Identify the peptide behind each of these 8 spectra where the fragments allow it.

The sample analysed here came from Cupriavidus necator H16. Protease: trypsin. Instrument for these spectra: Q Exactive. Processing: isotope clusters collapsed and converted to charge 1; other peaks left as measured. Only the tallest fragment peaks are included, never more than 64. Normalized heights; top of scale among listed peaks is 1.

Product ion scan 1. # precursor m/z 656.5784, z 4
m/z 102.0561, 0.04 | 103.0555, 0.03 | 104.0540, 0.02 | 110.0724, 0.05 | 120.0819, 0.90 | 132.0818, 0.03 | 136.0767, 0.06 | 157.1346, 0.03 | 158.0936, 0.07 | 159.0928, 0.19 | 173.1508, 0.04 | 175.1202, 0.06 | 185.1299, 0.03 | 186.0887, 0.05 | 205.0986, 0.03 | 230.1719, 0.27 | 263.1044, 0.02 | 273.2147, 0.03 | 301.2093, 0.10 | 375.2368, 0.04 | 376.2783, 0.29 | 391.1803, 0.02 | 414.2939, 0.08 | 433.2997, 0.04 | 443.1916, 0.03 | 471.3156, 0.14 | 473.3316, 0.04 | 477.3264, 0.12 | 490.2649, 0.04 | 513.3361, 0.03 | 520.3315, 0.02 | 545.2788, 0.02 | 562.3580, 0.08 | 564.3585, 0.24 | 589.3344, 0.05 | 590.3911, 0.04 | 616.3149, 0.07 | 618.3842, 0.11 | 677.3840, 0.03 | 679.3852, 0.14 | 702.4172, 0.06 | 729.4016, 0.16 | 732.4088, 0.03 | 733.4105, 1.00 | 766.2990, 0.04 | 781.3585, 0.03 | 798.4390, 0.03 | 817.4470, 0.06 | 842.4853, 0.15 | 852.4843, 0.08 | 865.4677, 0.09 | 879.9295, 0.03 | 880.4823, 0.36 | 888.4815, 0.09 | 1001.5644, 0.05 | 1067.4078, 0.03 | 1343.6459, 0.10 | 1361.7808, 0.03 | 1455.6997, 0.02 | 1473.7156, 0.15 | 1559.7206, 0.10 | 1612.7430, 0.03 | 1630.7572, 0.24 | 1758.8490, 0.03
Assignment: [TMT6plex]-ALGFDFIASEGNVADWDSTK[TMT6plex] + a sodium ion in place of a proton (+21.982 Da) (site open)
Estimated confidence: good, 90%
Species: Cupriavidus necator
Peak annotations:
immonium E: 102.0561
immonium F: 120.0819
int IA-CO: 157.1346
immonium W: 159.0928
int IA: 185.1299
int GF: 205.0986
whole tag: 230.1719
int FD: 263.1044
a1: 273.2147
b1: 301.2093
y1: 376.2783
b2: 414.2939
b3: 471.3156
y2: 477.3264
y3: 564.3585
a4: 590.3911
b4: 618.3842
y4: 679.3852
b5: 733.4105
a6: 852.4843
y5: 865.4677
b6: 880.4823
y10: 1343.6459
y12: 1559.7206
y13-H2O: 1612.7430
y13: 1630.7572
b15: 1758.8490

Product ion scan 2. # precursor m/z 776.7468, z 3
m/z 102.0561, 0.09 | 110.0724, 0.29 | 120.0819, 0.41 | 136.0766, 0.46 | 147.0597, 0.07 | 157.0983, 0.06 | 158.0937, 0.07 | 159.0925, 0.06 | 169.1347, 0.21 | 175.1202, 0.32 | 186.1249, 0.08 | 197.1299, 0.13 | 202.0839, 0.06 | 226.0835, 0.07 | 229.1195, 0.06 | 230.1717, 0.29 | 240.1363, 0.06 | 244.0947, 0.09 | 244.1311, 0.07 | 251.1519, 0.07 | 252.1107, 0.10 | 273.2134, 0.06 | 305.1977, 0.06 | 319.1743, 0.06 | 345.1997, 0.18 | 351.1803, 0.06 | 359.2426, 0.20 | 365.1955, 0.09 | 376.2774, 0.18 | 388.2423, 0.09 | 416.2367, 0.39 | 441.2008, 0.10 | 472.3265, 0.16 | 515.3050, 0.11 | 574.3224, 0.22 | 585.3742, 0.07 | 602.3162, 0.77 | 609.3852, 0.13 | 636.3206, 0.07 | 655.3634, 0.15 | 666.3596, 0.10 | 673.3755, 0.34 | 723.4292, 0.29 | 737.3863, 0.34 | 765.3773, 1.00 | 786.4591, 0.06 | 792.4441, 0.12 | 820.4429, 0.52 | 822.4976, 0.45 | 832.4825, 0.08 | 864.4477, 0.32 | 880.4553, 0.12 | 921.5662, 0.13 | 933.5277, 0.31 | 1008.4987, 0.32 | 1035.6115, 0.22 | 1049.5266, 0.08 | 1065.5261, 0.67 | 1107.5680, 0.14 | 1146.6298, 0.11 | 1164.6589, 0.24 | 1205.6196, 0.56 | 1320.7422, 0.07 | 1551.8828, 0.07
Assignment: no reliable match

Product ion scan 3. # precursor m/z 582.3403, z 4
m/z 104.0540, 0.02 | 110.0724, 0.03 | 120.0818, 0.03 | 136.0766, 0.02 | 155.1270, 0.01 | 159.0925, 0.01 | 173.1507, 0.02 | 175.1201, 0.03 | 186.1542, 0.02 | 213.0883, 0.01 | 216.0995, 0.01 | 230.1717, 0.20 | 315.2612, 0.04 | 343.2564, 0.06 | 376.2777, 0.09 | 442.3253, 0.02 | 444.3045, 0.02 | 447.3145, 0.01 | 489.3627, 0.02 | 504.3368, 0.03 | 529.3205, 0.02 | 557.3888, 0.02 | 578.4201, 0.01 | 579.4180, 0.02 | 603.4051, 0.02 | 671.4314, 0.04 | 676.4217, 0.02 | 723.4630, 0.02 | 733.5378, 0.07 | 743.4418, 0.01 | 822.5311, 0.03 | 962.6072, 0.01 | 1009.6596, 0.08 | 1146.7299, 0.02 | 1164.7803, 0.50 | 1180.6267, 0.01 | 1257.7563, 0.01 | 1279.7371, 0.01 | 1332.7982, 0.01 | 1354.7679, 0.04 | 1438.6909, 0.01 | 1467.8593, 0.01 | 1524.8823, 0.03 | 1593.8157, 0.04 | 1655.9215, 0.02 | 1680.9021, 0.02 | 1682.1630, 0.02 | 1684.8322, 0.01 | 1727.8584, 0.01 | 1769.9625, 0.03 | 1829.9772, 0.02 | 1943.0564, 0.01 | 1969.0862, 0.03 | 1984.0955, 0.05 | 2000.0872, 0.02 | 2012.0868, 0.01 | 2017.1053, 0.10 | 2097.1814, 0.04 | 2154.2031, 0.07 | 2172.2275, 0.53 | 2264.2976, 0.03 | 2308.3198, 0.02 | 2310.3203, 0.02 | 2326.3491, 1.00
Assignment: [TMT6plex]-ITLNMGLGEAINDK[TMT6plex]K[TMT6plex] + a sodium ion in place of a proton (+21.982 Da) (site open)
Estimated confidence: good, 90%
Species: Cupriavidus necator
Peak annotations:
immonium M: 104.0540
whole tag: 230.1717
a1: 315.2612
b1: 343.2564
y1: 376.2777
b2: 444.3045
b3: 557.3888
b4: 671.4314
y2: 733.5378
y4: 962.6072
y6: 1146.7299
b9: 1180.6267
y7-H2O: 1279.7371
y8: 1354.7679
y9: 1467.8593
y10: 1524.8823
b13: 1593.8157
y11: 1655.9215
y12: 1769.9625
y14: 1984.0955
p: 2326.3491

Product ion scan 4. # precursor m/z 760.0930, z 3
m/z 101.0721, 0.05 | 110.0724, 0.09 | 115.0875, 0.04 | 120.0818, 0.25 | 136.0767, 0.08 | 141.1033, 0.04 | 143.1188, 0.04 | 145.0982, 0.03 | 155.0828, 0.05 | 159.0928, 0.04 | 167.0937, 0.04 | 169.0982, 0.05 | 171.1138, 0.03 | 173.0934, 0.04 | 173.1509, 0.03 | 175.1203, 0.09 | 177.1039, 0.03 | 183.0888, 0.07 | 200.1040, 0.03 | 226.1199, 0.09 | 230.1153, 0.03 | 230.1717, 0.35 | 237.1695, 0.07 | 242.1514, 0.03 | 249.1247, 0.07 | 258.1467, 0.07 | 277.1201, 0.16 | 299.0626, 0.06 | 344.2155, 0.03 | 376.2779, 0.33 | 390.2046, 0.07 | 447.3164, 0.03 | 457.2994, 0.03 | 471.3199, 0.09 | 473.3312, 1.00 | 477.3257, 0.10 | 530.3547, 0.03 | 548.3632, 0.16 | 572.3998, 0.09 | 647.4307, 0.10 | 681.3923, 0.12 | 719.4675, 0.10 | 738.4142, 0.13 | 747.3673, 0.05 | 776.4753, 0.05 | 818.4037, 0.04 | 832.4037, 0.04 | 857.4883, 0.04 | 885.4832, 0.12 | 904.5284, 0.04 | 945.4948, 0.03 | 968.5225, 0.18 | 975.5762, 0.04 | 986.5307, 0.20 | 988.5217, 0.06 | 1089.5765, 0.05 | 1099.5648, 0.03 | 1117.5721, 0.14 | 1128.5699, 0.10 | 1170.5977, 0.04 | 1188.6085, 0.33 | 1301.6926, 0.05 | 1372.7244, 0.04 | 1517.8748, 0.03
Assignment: FELATQQLGASVAATAFVPK[TMT6plex]
Estimated confidence: good, 90%
Species: Cupriavidus necator; Order not shown by the fragments: F1-E2, A4-Q7, L8-G9, A10-A16
Peak annotations:
immonium Q: 101.0721
immonium F: 120.0818
whole tag: 230.1717
y2(2+): 237.1695
int LGA: 242.1514
a2: 249.1247
int ASV: 258.1467
b2: 277.1201
y1: 376.2779
b3: 390.2046
y2: 473.3312
y3: 572.3998
y4: 719.4675
b7: 818.4037
b9: 988.5217
b11-H2O: 1128.5699

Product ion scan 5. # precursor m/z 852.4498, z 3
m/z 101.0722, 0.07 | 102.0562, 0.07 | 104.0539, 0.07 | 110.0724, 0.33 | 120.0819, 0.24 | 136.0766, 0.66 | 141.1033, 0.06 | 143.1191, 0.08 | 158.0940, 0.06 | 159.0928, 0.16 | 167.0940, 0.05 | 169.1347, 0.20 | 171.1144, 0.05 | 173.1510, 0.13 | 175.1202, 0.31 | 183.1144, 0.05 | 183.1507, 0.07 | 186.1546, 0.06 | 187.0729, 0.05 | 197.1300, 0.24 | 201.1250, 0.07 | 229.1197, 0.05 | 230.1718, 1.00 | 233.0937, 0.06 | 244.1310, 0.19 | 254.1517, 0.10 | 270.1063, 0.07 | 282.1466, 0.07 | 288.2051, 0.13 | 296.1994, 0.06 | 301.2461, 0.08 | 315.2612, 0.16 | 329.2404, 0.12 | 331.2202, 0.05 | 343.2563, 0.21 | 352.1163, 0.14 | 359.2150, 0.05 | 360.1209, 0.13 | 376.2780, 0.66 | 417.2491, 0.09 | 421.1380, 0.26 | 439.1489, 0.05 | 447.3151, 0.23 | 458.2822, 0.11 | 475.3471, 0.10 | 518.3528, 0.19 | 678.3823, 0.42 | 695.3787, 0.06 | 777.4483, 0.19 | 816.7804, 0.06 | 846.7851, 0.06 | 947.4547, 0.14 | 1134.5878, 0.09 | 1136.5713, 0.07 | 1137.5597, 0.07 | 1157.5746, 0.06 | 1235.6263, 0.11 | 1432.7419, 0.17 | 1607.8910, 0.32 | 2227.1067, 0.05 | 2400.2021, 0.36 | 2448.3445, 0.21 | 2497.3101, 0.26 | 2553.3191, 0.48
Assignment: [TMT6plex]-VETTGDDMREGLSC[Carbamidomethyl]VLSVK[TMT6plex] with an M+1 precursor
Estimated confidence: tentative, 60%
Peak annotations:
immonium E: 102.0562
immonium M: 104.0539
whole tag: 230.1718
a1: 301.2461
b1: 329.2404
y1: 376.2780
b2: 458.2822
y2: 475.3471
b7: 947.4547
y12: 1607.8910

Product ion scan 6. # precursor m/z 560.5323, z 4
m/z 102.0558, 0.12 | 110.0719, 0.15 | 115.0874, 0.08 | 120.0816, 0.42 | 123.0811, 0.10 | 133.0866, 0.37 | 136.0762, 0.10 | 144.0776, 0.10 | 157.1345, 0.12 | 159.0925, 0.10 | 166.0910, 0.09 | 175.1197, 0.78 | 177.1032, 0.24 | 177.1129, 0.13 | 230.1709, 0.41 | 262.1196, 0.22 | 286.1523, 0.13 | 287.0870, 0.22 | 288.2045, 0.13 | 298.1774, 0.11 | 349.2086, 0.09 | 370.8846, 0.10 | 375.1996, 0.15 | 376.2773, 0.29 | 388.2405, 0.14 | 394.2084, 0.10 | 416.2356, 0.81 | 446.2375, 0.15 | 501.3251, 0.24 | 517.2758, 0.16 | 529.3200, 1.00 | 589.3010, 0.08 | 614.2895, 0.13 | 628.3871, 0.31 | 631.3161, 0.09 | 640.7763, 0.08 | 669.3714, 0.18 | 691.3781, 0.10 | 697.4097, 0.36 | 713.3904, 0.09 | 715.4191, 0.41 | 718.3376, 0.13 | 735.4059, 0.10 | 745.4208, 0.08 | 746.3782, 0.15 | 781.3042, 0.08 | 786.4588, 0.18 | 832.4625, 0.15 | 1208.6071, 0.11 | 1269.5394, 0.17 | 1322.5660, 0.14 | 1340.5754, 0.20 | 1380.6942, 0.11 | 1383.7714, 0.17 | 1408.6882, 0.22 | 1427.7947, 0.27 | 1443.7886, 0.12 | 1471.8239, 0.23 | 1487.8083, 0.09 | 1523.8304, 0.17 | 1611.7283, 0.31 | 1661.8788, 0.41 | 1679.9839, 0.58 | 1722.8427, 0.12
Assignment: [TMT6plex]-GELVSAIAAEAELSNAAAER + a calcium ion in place of two protons (+37.947 Da) (site open)
Estimated confidence: good, 90%
Species: Cupriavidus necator
Peak annotations:
immonium E: 102.0558
y1: 175.1197
whole tag: 230.1709
y2-H2O: 286.1523
y3: 375.1996
a2: 388.2405
b2: 416.2356
y4: 446.2375
a3: 501.3251
y5: 517.2758
b3: 529.3200
y6-NH3: 614.2895
b4: 628.3871
y6: 631.3161
b5-H2O: 697.4097
b5: 715.4191
b6: 786.4588
y12: 1269.5394
y13-H2O: 1322.5660
y13: 1340.5754
a12: 1380.6942
b12: 1408.6882
y16: 1611.7283
b15: 1722.8427

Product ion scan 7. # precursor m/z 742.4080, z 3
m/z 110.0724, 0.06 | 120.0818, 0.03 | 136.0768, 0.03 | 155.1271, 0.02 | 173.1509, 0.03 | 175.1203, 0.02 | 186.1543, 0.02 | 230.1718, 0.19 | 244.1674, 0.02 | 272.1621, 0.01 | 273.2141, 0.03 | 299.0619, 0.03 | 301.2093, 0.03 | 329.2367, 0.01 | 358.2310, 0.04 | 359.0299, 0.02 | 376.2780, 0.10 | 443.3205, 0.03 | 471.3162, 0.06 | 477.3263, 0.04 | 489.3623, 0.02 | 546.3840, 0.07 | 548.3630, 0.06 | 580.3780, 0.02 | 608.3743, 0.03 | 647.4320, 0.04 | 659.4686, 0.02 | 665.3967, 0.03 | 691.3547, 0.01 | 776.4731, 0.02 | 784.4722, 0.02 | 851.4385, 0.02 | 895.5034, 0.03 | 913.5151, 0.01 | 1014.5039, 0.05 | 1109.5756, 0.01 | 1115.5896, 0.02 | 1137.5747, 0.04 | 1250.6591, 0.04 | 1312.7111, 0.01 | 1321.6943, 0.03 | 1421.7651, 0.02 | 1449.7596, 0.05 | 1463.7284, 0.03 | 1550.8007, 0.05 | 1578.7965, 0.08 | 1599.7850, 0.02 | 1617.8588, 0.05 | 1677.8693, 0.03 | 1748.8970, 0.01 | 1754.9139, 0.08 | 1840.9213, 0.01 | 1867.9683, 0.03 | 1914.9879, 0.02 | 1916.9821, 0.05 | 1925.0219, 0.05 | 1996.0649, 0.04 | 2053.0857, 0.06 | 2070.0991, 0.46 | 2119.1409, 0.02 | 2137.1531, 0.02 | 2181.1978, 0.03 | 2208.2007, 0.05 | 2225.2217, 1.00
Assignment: not identified

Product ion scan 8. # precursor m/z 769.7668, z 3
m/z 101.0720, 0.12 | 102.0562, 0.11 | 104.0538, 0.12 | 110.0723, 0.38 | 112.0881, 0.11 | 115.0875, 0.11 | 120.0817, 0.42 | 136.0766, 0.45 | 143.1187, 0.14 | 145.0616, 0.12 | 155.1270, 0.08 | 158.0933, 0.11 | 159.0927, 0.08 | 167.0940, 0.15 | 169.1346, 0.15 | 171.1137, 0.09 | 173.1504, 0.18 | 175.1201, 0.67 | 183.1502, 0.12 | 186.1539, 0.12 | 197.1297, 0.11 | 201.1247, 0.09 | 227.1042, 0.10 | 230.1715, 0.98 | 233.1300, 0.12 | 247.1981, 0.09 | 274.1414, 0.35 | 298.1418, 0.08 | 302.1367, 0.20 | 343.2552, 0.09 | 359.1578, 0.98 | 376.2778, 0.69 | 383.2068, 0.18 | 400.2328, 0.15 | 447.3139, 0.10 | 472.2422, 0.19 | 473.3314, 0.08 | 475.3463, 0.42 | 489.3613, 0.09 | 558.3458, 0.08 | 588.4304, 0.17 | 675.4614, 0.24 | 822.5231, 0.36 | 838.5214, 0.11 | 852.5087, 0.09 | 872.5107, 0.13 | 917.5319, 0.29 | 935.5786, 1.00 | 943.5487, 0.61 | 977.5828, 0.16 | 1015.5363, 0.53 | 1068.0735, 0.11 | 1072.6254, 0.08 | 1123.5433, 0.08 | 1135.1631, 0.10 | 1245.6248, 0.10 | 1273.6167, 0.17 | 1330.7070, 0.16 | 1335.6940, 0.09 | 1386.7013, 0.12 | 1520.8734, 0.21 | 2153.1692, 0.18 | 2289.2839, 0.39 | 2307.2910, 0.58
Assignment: [TMT6plex]-AGK[TMT6plex]FDEEIVPVLIPQR + a potassium ion in place of a proton (+37.956 Da) (site open)
Estimated confidence: tentative, 40%
Peak annotations:
immonium Q: 101.0720
immonium E: 102.0562
immonium R-NH3: 112.0881
immonium F: 120.0817
y1-NH3: 158.0933
y1: 175.1201
whole tag: 230.1715
y3-NH3: 383.2068
y3: 400.2328
y7: 822.5231
b5: 977.5828
a7: 1245.6248
b7: 1273.6167
y11: 1330.7070
b8: 1386.7013
p: 2307.2910